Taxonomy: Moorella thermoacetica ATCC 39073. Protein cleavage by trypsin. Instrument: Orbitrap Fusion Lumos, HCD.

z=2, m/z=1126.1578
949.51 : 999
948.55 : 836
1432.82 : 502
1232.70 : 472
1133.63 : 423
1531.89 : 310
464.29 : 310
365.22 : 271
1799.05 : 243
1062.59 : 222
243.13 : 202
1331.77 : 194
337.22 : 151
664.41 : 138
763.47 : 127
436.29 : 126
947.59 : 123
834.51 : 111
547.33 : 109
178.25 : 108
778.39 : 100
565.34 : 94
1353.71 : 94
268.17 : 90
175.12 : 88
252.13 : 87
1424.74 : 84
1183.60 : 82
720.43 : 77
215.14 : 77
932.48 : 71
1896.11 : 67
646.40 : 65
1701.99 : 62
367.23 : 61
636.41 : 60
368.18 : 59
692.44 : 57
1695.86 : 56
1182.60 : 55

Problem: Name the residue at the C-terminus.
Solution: Arginine (R).

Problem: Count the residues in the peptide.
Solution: A total of 21 residues.

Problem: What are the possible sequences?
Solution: LELPPGLVTVVAIPQFTLSTR, probability 99%

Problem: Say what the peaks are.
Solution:
175.12  y1+
215.14  a2+
243.13  b2+
252.13  internal PPG
268.17  internal PGL
365.22  internal LPPG
367.23  internal PGLV
464.29  internal PPGLV
565.34  internal PPGLVT
692.44  a7+
720.43  b7+
932.48  y8-NH3+
948.55  y18++
949.51  y8+
1062.59  y9+
1133.63  y10+
1232.70  y11+
1331.77  y12+
1432.82  y13+
1531.89  y14+
1701.99  y16+
1799.05  y17+
1896.11  y18+

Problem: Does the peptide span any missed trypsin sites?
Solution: Zero missed sites.